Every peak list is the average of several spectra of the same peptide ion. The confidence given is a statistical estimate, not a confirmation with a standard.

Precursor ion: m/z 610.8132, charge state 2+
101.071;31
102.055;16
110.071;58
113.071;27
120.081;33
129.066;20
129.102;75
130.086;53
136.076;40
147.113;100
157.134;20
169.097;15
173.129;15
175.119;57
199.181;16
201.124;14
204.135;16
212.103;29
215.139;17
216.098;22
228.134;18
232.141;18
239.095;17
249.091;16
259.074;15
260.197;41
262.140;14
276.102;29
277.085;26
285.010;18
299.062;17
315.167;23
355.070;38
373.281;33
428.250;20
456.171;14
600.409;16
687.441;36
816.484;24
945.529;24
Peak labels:
- y1 +K, 147.113
- y2 +I, 260.197
- y3 +L, 373.281
- y6 +GAV, 600.409
- y7 +S, 687.441
- y8 +E, 816.484
- y9 +E, 945.529
- b2 +GA, 129.066
- b3 +M(ox), 276.102
- y1-H2O, 129.102
- y1-NH3, 130.086
- b3-CH4SO, 212.103
- a2, 101.071
- internal-SGA, 216.098
- internal-GAV, 228.134
- internal-SGAV, 315.167
- immonium E, 102.055
Proposed peptide: GAM(ox)EESGAVLIK, 99%
Modified residues: oxidation on M3 | Molecular formula: C51H89N13O19S | Matched intensity: 52% | Backbone bonds with an ion: 8 of 11 | Source protein: Mannitol-1-phosphate 5-dehydrogenase (mtlD, P09424) | Residues: 250-261

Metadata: The analysed material came from Escherichia coli. Ions fragmented via HCD.